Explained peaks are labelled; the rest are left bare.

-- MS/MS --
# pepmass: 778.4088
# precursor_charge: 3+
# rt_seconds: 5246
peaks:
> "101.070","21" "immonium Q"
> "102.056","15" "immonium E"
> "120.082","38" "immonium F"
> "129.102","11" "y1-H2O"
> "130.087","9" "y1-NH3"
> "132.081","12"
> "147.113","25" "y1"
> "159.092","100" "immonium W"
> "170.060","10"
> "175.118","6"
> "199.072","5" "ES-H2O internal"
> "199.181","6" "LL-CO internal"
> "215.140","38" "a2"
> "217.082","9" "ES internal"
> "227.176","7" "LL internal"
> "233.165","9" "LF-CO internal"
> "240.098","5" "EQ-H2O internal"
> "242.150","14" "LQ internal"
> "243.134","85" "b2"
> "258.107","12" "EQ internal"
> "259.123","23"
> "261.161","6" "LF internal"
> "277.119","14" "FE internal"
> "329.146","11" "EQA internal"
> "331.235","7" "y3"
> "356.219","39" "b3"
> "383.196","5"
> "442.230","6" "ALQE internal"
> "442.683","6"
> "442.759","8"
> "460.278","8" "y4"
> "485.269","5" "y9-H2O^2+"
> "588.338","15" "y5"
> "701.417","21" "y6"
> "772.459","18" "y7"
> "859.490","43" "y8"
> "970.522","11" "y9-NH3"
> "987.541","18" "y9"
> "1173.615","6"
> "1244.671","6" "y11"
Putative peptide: LELLFESEQAWQSALQEAIK (confidence 0.99)
Calculated monoisotopic mass: 2332.1951 Da
Precursor mass error: +4.1 ppm
Intensity explained: 89%
Backbone bonds with an ion: 11 of 19
Precursor neutral mass: 2332.205 Da
Order not fixed by the main ion series: L1-E2, L4-Q9, A10-W11, A18-I19

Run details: Sample conditions: material: cell pellet. Enzymatic digestion was performed using trypsin. Acquisition instrument: Q Exactive.